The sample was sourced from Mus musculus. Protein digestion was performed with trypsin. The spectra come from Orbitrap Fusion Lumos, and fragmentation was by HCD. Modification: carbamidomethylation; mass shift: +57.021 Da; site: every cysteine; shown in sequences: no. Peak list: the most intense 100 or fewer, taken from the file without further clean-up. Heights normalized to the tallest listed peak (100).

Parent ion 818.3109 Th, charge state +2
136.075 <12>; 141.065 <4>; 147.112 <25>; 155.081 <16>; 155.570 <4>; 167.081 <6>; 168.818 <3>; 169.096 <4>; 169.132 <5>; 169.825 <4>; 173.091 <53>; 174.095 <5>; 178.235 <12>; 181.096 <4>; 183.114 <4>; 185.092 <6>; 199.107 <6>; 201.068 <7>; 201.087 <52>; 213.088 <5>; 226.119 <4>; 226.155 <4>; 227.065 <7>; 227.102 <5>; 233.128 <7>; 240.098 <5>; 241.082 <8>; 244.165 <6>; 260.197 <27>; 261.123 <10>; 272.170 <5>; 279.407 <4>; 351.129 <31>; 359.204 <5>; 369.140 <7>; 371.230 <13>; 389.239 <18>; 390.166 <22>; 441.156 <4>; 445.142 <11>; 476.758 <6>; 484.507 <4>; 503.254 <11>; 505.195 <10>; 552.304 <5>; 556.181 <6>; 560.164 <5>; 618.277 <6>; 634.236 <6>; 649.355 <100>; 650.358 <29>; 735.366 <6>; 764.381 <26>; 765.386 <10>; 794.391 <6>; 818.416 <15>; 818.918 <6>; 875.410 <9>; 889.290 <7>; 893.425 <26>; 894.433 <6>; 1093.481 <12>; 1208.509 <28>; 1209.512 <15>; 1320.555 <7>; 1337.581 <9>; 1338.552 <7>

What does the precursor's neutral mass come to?
1634.607 Da; that is (m/z − 1.00728) times 2.

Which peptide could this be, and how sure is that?
AEEDS[+79.9663]MEDPYELK, probability 99%

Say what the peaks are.
* 136.075 = Y immonium
* 147.112 = y1
* 173.091 = a2
* 174.095 = a2 13C
* 185.092 = int DP-CO
* 201.087 = b2
* 213.088 = int DP
* 233.128 = int PY-CO
* 260.197 = y2
* 261.123 = int PY
* 371.230 = y3-H2O
* 389.239 = y3
* 390.166 = int PYE
* 505.195 = int EDPY
* 552.304 = y4
* 649.355 = y5
* 650.358 = y5 13C
* 764.381 = y6
* 765.386 = y6 13C
* 875.410 = y7-H2O
* 889.290 = b8-H3PO4
* 893.425 = y7
* 894.433 = y7 13C
* 1093.481 = y9-H3PO4
* 1208.509 = y10-H3PO4
* 1209.512 = y10-H3PO4 13C